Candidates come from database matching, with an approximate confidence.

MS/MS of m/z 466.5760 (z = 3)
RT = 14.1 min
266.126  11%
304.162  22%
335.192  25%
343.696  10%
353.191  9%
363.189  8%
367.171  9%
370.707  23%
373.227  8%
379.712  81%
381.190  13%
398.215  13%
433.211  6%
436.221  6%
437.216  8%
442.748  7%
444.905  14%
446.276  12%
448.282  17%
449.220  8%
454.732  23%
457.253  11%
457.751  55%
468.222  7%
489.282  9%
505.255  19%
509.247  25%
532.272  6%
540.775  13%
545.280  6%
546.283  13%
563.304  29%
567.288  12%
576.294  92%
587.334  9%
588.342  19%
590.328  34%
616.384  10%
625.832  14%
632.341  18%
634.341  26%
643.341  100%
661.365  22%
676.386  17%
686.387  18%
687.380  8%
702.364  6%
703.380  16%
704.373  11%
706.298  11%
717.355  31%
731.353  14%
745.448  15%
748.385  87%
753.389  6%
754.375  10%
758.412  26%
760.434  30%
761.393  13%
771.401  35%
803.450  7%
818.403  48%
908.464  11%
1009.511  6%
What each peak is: 304.16 is y2 +ER, 433.21 is y3 +E, 546.28 is y4 +L, 643.34 is y5 +P, 771.40 is y6 +Q, 908.46 is y7 +H, 454.73 is y7²⁺, 1009.51 is y8 +T, 505.26 is y8²⁺, 540.78 is y9²⁺ +A, 576.29 is y10²⁺ +A, 625.83 is y11²⁺ +V, 753.39 is y6-H2O, 754.38 is y6-NH3, 532.27 is y9-NH3²⁺, 567.29 is y10-H2O²⁺, 367.17 is internal THQ, 381.19 is internal AATH
What it could be:
1. FVAATHQPLEER (firm)
Theoretical neutral mass: 1396.7099 Da; Error: -2.7 ppm; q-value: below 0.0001; Source protein: Sigma-54 dependent DNA-binding response regulator FrgC (frgC, Q1DD85); Species: Myxococcus xanthus
Looks chimeric with: ALNADLSTK (2+, m/z 466.76): 335.19 is y3, 563.30 is y5, 634.34 is y6, 748.39 is y7

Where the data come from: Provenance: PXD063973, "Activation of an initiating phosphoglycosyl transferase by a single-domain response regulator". The sample originates from Myxococcus xanthus DK 1622. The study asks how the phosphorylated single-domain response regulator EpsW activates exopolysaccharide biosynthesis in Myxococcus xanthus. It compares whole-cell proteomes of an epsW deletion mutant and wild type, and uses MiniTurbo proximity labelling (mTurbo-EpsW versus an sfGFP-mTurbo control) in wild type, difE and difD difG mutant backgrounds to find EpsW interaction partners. Experimental condition: strain: DK1622 background; material: cells. Protein digestion was performed with trypsin. The spectra come from Orbitrap Exploris 480, and fragmentation was by HCD.